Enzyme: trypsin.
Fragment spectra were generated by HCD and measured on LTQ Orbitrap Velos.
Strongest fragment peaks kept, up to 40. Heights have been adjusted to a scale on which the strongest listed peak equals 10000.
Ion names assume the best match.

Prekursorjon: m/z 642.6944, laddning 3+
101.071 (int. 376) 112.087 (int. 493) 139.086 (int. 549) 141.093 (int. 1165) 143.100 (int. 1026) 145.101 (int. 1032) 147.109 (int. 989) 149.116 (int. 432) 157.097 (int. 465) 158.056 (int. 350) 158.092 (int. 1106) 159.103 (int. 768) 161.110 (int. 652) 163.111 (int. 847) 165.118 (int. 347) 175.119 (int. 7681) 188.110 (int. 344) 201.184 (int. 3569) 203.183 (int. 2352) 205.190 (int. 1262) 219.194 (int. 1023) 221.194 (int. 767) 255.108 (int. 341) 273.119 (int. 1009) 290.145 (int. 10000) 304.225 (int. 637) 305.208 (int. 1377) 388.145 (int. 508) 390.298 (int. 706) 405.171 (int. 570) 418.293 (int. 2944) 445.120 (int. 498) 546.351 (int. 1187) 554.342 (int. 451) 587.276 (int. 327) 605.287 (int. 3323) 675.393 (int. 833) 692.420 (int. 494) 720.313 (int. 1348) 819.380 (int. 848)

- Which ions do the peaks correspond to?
  101.071 → imm(Q)
112.087 → imm(R-NH3)
158.092 → y1-NH3+
175.119 → y1+
273.119 → y2-NH3+
290.145 → y2+
305.208 → tag ion
388.145 → y3-NH3+
390.298 → a1+
405.171 → y3+
418.293 → b1+
546.351 → b2+
554.342 → b4++
587.276 → y5-H2O+
605.287 → y5+
675.393 → b3+
720.313 → y6+
819.380 → y7+

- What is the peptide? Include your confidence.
  [+304.2054]-IQEK[+304.2054]VDSIDDR
Estimated probability: 99%

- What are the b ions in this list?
  b1, b2, b3 and b4.